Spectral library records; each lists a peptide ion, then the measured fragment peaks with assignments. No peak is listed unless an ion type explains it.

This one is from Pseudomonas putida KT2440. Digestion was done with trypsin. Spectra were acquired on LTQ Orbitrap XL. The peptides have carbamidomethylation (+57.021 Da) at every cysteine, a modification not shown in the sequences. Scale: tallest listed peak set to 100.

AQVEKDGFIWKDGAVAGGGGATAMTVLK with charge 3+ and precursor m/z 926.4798
<pre>
1475.759=10 y17
1360.717=9 y16
1232.672=29 y14
1174.587=21 b10
1133.599=100 y13
1062.556=96 y12
1005.542=23 y11
988.507=36 b9
875.425=9 b8
858.442=4 b16^2
709.355=8 b12^2
671.329=9 b6
299.172=15 b3
260.196=5 y2
200.106=59 b2
</pre>
Posterior probability: 90%